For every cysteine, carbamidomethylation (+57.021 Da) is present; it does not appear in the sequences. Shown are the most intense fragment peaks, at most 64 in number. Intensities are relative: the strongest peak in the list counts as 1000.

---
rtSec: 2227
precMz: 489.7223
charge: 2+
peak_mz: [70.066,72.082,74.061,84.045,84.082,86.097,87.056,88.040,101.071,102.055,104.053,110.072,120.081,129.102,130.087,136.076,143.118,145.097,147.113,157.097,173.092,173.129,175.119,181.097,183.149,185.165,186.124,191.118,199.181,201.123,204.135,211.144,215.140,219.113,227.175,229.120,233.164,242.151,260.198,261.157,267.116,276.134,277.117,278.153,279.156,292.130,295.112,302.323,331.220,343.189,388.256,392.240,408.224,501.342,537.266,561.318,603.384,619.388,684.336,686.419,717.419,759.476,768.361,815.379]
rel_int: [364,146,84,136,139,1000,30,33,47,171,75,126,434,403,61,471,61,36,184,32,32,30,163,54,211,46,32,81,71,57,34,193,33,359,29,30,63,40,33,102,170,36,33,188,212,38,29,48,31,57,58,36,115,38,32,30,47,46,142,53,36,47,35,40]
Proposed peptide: YMFEFGGK
Confidence: 99%
Modifications: none
Calculated mass: 977.4317 Da
Precursor error: -1.7 ppm
Intensity explained: 38%
Backbone bonds with an ion: 7 of 7
From protein: Serine/threonine-protein phosphatase (QR46_2387, A0A132NVA3)
Protein positions: 64-71
Organism: Giardia duodenalis
Precursor neutral mass: 977.430 Da
Stretches of unproven order: none
Assignments: [(136.076, "Imm-Y"), (120.081, "Imm-F"), (129.102, "y1-H2O"), (147.113, "y1"), (102.055, "Imm-E"), (267.116, "a2"), (684.336, "y6"), (84.082, "Imm-K-NH3"), (84.045, "Imm-E-H2O"), (408.224, "y4"), (261.157, "y3"), (104.053, "Imm-M"), (130.087, "y1-NH3"), (815.379, "y7"), (204.135, "y2"), (186.124, "y2-H2O"), (537.266, "y5"), (295.112, "b2")]

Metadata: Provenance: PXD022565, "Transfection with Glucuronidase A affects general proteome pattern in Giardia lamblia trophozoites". The specimen is from Giardia duodenalis assemblage B. The sample: strain: WBC6; material: trophozoites; genotype: wild type (untransfected); medium: modified TYI-S-33. The proteins were cleaved with trypsin. Fragment spectra were generated by HCD and measured on Q Exactive HF.